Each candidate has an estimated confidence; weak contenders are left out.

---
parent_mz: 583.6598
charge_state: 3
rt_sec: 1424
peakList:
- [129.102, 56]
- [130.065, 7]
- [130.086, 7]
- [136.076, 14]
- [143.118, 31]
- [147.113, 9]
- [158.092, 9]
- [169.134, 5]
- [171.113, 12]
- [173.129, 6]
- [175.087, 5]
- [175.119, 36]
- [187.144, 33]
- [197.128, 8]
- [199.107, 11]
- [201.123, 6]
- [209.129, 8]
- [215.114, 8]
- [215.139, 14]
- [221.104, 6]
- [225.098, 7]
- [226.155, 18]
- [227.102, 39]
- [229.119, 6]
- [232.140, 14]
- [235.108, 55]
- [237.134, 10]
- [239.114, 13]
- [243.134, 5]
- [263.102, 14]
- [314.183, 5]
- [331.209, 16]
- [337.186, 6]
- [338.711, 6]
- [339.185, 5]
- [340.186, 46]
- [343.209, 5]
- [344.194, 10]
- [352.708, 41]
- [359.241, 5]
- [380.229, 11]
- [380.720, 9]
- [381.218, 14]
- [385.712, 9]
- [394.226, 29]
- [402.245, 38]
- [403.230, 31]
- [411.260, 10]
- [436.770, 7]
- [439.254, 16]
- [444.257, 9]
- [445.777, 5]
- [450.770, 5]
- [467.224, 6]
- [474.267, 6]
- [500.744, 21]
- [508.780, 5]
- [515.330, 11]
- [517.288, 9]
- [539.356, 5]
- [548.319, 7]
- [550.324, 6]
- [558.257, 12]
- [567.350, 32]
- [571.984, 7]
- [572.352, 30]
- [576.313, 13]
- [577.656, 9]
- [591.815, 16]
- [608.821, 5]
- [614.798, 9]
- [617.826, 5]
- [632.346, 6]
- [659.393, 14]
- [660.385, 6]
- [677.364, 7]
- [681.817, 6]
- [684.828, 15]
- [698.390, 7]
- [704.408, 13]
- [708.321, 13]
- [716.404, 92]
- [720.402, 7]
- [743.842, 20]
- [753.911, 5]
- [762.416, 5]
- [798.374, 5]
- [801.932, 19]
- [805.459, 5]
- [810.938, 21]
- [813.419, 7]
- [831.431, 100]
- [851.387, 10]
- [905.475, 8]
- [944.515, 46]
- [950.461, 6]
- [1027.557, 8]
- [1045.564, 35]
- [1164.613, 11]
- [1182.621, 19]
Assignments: int GL-CO = 143.118 | y1-NH3 = 158.092 | int GL = 171.113 | y1 = 175.119 | int TL-CO = 187.144 | int TL-H2O = 197.128 | int PE-CO = 199.107 | int LN[Deamidated]-CO = 201.123 | b2-NH3 = 209.129 | y2-NH3 = 215.114 | int TL = 215.139 | int HT-H2O = 221.104 | b2 = 226.155 | int PE = 227.102 | int LN[Deamidated] = 229.119 | y2 = 232.140 | int VH = 237.134 | int HT = 239.114 | int EL = 243.134 | y3-NH3 = 314.183 | y3 = 331.209 | b3-H2O = 337.186 | int PEL = 340.186 | b6-NH3(2+) = 344.194 | b6(2+) = 352.708 | b7-H2O(2+) = 394.226 | y4 = 402.245 | b7(2+) = 403.230 | int PELV = 439.254 | b8-H2O(2+) = 450.770 | int HTLN[Deamidated] = 467.224 | y5 = 515.330 | b9(2+) = 517.288 | a5 = 539.356 | b5-NH3 = 550.324 | b5 = 567.350 | y6 = 572.352 | int PELVH = 576.313 | parent-H2O(3+) = 577.656 | y12(2+) = 591.815 | b12-H2O(2+) = 608.821 | b12(2+) = 617.826 | y13-H2O(2+) = 632.346 | int PELVHT = 677.364 | y8-H2O = 698.390 | b6 = 704.408 | y8 = 716.404 | y15(2+) = 762.416 | y16-H2O(2+) = 801.932 | b7 = 805.459 | y16(2+) = 810.938 | y9-H2O = 813.419 | y9 = 831.431 | y10 = 944.515 | y11-H2O = 1027.557 | y11 = 1045.564 | y12-H2O = 1164.613 | y12 = 1182.621
Peptide: KPELVHTLN[Deamidated]GSGLAVGR (very strong, 99%)
Explained intensity: 70%; Cleavages seen: 13 of 16; Protein match: Serine--tRNA ligase (serS, B6ENN5); Location: 386-402; Observed mass: 1747.958 Da

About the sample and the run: Sample source (organism): Aliivibrio salmonicida LFI1238. The protease used was trypsin. Instrument: Q Exactive, HCD.